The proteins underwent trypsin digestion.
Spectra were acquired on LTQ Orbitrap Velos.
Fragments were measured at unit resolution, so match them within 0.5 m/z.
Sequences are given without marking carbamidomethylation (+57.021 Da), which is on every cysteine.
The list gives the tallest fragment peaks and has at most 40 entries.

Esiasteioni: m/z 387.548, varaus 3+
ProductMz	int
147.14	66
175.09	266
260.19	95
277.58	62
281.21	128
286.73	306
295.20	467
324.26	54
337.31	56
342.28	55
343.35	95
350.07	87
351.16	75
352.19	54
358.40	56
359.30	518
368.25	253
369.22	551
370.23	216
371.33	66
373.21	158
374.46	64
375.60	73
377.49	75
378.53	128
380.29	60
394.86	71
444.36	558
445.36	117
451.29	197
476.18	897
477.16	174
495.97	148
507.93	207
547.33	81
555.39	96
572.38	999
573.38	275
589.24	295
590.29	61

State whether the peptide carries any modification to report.
Modified: yes (oxidation on M1).

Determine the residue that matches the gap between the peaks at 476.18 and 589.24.
Here the gap is 113.06, a match for leucine or isoleucine (L/I) with its residue mass of 113.08.

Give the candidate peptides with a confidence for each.
M[Oxidation]GAEAIQALLK
ID confidence: 99%

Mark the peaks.
147.14 = y(1), 260.19 = y(2), 286.73 = y(5)++, 295.20 = b(6)++, 343.35 = y(6)++, 359.30 = b(7)++, 373.21 = y(3), 394.86 = b(8)++, 444.36 = y(4), 445.36 = y(4) M+1, 451.29 = b(9)++, 476.18 = b(5), 477.16 = b(5) M+1, 507.93 = b(10)++, 555.39 = y(5)-NH3, 572.38 = y(5), 573.38 = y(5) M+1, 589.24 = b(6), 590.29 = b(6) M+1

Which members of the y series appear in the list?
y1, y2, y3, y4, y5 and y6.

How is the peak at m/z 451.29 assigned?
Identity of m/z 451.29: b(9)++ - the first 9 residues (MGAEAIQAL), charge 2+.

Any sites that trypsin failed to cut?
Zero.

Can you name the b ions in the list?
b5, b6, b7, b8, b9 and b10.